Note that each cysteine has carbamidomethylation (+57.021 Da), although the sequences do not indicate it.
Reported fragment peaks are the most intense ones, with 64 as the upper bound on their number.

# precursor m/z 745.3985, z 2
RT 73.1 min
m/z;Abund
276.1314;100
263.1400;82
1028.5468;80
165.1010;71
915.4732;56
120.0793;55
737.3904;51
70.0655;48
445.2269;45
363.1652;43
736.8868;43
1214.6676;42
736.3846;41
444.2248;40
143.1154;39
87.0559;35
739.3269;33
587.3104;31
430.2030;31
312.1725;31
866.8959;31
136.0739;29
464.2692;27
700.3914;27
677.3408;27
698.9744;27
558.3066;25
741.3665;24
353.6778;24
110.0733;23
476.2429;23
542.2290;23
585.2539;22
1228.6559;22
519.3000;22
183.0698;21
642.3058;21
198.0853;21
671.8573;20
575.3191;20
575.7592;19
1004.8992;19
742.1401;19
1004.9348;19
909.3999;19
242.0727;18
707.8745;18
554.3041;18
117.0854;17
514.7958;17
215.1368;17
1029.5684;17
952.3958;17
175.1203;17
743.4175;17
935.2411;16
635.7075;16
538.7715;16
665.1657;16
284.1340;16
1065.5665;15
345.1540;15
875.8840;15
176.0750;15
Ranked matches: {"FQSVISQLFQHR": 0.99}
PTMs: none
Theoretical neutral mass: 1488.7837 Da
Precursor mass error: -0.9 ppm
Share of listed intensity explained: 39%
Cleavages seen: 9 of 11
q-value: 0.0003
Observed mass: 1488.782 Da
Matched peaks: {"110.07": "immonium H", "120.08": "immonium F", "175.12": "y1", "276.13": "b2", "312.17": "y2", "345.15": "b3-H2O", "363.17": "b3", "444.22": "b4-H2O", "575.32": "b5", "587.31": "y4", "671.86": "y11²⁺", "700.39": "y5", "736.38": "p-H2O²⁺", "736.89": "p-NH3²⁺", "737.39": "p-NH3²⁺ isotope", "915.47": "y7", "1028.55": "y8", "1214.67": "y10"}

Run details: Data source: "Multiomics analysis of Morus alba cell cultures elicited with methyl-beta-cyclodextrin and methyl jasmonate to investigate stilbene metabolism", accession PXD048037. Derived from Morus alba. Sample conditions: material: suspension culture cells; extract: total protein, phenol extraction, tryptic digest. Cleaved with trypsin. The instrument in this experiment was 6550 iFunnel Q-TOF LC/MS; ions were fragmented by CID.